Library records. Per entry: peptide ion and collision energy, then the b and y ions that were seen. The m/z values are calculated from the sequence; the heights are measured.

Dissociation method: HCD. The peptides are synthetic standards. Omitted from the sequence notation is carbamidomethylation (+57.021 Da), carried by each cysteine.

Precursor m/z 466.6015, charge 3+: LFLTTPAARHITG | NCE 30
(177.09, 15) [y(2)]; (214.12, 28) [y(4)++]; (261.16, 55) [b(2)]; (411.73, 100) [y(8)++]; (427.23, 5) [y(4)];
(462.26, 38) [y(9)++]; (512.78, 9) [y(10)++]; (569.32, 27) [y(11)++]; (583.33, 4) [y(5)]; (642.86, 6) [y(12)++];
(654.37, 11) [y(6)]; (725.41, 13) [y(7)]; (822.46, 100) [y(8)]; (923.51, 17) [y(9)]; (1024.55, 14) [y(10)]

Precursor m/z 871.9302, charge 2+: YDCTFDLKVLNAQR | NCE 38
(175.12, 74) [y(1)]; (279.10, 53) [b(2)]; (488.26, 30) [y(4)]; (601.34, 48) [y(5)]; (602.35, 15) [y(10)++];
(700.41, 78) [y(6)]; (828.51, 100) [y(7)]; (941.59, 59) [y(8)]; (1056.62, 53) [y(9)]; (1203.68, 30) [y(10)];
(1304.73, 22) [y(11)]

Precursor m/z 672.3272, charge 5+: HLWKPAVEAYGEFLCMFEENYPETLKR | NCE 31
(175.12, 17) [y(1)]; (251.15, 22) [b(2)]; (303.21, 5) [y(2)]; (372.22, 14) [y(6)++]; (416.30, 4) [y(3)];
(437.23, 9) [b(3)]; (453.76, 6) [y(7)++]; (475.91, 3) [y(11)+++]; (481.27, 3) [b(8)++]; (510.78, 6) [y(8)++];
(516.78, 7) [b(9)++]; (517.35, 7) [y(4)]; (519.59, 3) [y(12)+++]; (565.32, 4) [b(4)]; (572.93, 8) [y(13)+++];
(575.30, 15) [y(9)++]; (598.32, 13) [b(10)++]; (626.83, 13) [b(11)++]; (639.82, 25) [y(10)++]; (646.39, 4) [y(5)];
(691.35, 100) [b(12)++]; (713.35, 59) [y(11)++]; (743.44, 80) [y(6)]; (764.88, 60) [b(13)++]; (778.87, 43) [y(12)++];
(821.42, 18) [b(14)++]; (832.48, 6) [b(7)]; (858.89, 47) [y(13)++]; (901.44, 8) [b(15)++]; (906.50, 14) [y(7)];
(915.43, 8) [y(14)++]; (1020.55, 13) [y(8)]; (1032.56, 3) [b(9)]; (1149.59, 8) [y(9)]; (1278.63, 8) [y(10)];
(1381.69, 6) [b(12)]; (1425.70, 5) [y(11)]

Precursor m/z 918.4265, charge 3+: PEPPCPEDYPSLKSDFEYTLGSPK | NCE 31
(147.11, 17) [y(1)]; (227.10, 95) [b(2)]; (244.17, 77) [y(2)]; (324.16, 16) [b(3)]; (331.20, 17) [y(3)];
(388.22, 20) [y(4)]; (501.30, 16) [y(5)]; (581.24, 17) [b(5)]; (602.35, 18) [y(6)]; (686.34, 48) [y(12)++];
(765.41, 35) [y(7)]; (834.93, 26) [y(15)++]; (894.46, 17) [y(8)]; (916.46, 61) [y(16)++]; (1041.53, 46) [y(9)];
(1087.02, 77) [y(19)++]; (1167.04, 16) [y(20)++]; (1215.56, 35) [y(21)++]; (1243.58, 100) [y(11)]; (1255.56, 14) [b(22)++];
(1264.09, 69) [y(22)++]; (1371.68, 33) [y(12)]; (1668.85, 12) [y(15)]

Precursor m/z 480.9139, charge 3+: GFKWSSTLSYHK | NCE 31
(147.11, 11) [y(1)]; (205.10, 8) [b(2)]; (224.12, 1) [y(3)++]; (260.14, 1) [b(4)++]; (267.64, 10) [y(4)++];
(284.17, 41) [y(2)]; (303.66, 2) [b(5)++]; (324.18, 11) [y(5)++]; (333.19, 4) [b(3)]; (347.17, 1) [b(6)++];
(374.70, 7) [y(6)++]; (397.70, 1) [b(7)++]; (418.22, 3) [y(7)++]; (447.24, 19) [y(3)]; (461.74, 2) [y(8)++];
(497.75, 1) [b(9)++]; (519.27, 11) [b(4)]; (534.27, 100) [y(4)]; (554.77, 5) [y(9)++]; (606.30, 13) [b(5)];
(618.82, 14) [y(10)++]; (647.35, 46) [y(5)]; (693.34, 9) [b(6)]; (748.40, 15) [y(6)]; (794.38, 14) [b(7)];
(835.43, 6) [y(7)]; (907.47, 1) [b(8)]; (922.46, 8) [y(8)]; (994.50, 1) [b(9)]; (1108.54, 4) [y(9)]

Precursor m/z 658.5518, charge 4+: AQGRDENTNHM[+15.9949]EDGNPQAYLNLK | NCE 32
(147.11, 17) [y(1)]; (200.10, 7) [b(2)]; (260.20, 7) [y(2)]; (374.24, 14) [y(3)]; (473.77, 70) [y(8)++];
(487.32, 14) [y(4)]; (562.25, 14) [b(10)++]; (562.56, 6) [b(15)+++]; (594.91, 8) [b(16)+++]; (635.77, 10) [b(11)++];
(650.39, 32) [y(5)]; (657.30, 6) [b(6)]; (700.29, 12) [b(12)++]; (721.42, 64) [y(6)]; (757.80, 22) [b(13)++];
(786.31, 26) [b(14)++]; (843.33, 100) [b(15)++]; (849.48, 13) [y(7)]; (946.54, 7) [y(8)]; (986.43, 10) [b(9)];
(1123.49, 5) [b(10)]